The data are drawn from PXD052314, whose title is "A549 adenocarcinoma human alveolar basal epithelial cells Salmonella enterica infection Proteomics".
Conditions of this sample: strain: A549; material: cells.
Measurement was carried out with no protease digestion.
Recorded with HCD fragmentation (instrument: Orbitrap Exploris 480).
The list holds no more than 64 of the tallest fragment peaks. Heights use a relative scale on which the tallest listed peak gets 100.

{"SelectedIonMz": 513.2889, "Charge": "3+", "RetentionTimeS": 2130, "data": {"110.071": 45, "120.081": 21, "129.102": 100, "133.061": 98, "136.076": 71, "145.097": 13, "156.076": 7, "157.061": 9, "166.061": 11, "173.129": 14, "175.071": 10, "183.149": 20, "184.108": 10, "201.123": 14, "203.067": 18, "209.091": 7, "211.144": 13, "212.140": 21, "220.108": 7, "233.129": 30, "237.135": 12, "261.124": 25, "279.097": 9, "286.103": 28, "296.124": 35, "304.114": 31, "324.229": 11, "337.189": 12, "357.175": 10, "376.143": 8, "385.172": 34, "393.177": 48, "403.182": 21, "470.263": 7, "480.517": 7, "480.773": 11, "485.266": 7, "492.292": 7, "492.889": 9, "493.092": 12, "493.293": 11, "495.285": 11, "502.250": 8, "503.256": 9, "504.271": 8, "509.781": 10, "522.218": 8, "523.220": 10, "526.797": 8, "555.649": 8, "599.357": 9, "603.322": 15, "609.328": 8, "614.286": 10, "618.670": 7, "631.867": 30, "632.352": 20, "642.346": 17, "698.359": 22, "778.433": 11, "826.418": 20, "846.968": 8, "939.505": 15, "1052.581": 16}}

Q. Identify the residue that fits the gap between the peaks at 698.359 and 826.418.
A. That is a gap of 128.059, so it matches glutamine (Q) (residue mass 128.059).

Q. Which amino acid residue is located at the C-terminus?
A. L/I, that is, leucine or isoleucine.

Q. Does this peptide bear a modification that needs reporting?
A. Yes, report oxidation on M1.

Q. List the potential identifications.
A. M[Oxidation]KPILLQGHERSI [very high, 99%]

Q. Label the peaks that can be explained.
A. 504.271 is y4, 698.359 is y6, 826.418 is y7, 939.505 is y8, 470.263 is y8^2, 1052.581 is y9, 526.797 is y9^2, 631.867 is y11^2, 599.357 is b5, 201.123 is y2-H2O, 212.140 is b2-CH4SO, 110.071 is immonium H
Another precursor seems to contribute: SDTVVEPYN, 2+, precursor 512.24. Ions: 133.061 is y1, 203.067 is b2, 296.124 is y2, 304.114 is b3, 393.177 is y3, 403.182 is b4, 502.250 is b5, 522.218 is y4